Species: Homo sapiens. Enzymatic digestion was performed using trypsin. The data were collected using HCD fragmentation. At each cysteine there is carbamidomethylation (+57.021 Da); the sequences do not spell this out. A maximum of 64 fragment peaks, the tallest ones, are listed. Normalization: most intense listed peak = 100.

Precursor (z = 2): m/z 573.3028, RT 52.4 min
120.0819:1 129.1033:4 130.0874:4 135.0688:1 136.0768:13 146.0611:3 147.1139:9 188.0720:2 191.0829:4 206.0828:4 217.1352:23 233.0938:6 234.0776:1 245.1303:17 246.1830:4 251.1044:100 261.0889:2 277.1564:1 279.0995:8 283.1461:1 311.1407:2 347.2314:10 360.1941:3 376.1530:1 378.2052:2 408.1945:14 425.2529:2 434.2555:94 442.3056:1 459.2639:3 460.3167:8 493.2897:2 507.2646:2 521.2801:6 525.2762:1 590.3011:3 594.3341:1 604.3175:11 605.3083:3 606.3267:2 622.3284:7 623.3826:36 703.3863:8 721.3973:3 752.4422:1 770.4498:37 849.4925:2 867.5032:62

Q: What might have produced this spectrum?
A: DYPFYLTVK (0.99)

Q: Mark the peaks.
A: 251.10: a_2, 434.26: y_7²⁺, 867.50: y_7, 770.45: y_6, 623.38: y_5, 217.14: internal PF-CO, 245.13: internal PF, 408.19: internal YPF, 136.08: imm(Y), 347.23: y_3, 147.11: y_1, 460.32: y_4, 279.10: b_2, 622.33: internal PFYLT, 521.28: internal PFYL, 246.18: y_2, 130.09: y_1-NH3, 129.10: y_1-H2O, 360.19: internal YLT-H2O, 721.40: internal PFYLTV, 378.21: internal YLT, 849.49: y_7-H2O, 425.25: y_7-H2O²⁺, 311.14: internal FY, 261.09: b_2-H2O, 277.16: internal YL, 525.28: internal FYLT, 752.44: y_6-H2O, 442.31: y_4-H2O, 120.08: imm(F), 283.15: internal FY-CO, 376.15: b_3

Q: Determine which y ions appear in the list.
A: y1, y2, y3, y4, y5, y6 and y7.

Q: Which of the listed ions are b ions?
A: b2 and b3.

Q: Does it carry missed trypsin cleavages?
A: None present.